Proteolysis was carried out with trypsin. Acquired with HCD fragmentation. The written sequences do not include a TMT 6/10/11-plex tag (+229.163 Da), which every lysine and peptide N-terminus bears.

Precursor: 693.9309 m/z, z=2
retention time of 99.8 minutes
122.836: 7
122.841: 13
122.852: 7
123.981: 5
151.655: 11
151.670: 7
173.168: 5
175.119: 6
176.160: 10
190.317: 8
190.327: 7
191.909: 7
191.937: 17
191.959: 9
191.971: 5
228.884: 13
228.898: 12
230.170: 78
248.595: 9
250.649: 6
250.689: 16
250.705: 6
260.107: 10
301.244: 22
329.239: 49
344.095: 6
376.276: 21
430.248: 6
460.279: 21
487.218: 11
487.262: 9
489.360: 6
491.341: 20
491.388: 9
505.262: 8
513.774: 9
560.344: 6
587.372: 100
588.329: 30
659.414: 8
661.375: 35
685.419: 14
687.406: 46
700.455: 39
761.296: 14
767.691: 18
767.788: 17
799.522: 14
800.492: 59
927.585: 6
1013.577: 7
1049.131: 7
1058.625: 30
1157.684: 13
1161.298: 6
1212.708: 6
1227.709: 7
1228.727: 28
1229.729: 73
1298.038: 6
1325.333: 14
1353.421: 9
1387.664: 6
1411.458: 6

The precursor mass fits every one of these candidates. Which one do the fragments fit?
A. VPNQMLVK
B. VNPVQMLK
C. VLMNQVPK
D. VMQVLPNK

Best fit: D
In terms of matched b and y ions, the counts are 3 for A, 4 for B, 5 for C and 10 for D.

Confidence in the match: 0.99
Interpreted peaks:
376.276: y1
587.372: y3
700.455: y4
799.522: y5
927.585: y6
1058.625: y7
329.239: b1
460.279: b2
687.406: b4
800.492: b5
301.244: a1
560.344: a3
659.414: a4
685.419: precursor-NH3(2+)
260.107: internal-MQ
230.170: cleaved tag